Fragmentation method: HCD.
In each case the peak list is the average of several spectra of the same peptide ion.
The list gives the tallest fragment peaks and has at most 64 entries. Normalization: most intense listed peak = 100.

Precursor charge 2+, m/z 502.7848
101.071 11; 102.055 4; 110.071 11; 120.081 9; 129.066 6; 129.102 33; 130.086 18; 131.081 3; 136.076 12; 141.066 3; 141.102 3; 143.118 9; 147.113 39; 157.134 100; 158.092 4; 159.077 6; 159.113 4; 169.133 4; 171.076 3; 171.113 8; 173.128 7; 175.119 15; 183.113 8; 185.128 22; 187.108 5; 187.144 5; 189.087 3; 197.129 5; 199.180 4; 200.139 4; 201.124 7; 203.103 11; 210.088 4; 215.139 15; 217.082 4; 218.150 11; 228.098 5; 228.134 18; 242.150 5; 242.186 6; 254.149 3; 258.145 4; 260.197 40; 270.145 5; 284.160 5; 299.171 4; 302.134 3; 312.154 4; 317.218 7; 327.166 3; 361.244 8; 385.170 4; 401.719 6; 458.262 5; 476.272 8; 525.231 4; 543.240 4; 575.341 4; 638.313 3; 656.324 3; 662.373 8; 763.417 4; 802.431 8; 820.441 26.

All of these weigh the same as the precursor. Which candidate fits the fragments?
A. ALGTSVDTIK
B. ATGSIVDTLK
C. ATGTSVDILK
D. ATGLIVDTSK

ALGTSVDTIK, option A. The counts of b and y ions that match are 10 for A, 5 for B, 2 for C and 2 for D.

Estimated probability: 0.99
Annotation: y1 (147.113), y2 (260.197), y3 (361.244), y4 (476.272), y5 (575.341), y6 (662.373), y7 (763.417), y8 (820.441), b2 (185.128), b3 (242.150), y1-H2O (129.102), y1-NH3 (130.086), y2-H2O (242.186), y4-H2O (458.262), y8-H2O (802.431), y8-H2O++ (401.719), a2 (157.134), int(GT-CO) (131.081), int(GT-H2O) (141.066), int(LG-CO) (143.118), int(GT) (159.077), int(SV-CO) (159.113), int(TS-H2O) (171.076), int(LG) (171.113), int(SV) (187.108), int(TI-CO) (187.144), int(TS) (189.087), int(TI-H2O) (197.129), int(TI) (215.139), int(DT) (217.082), int(SVD) (302.134)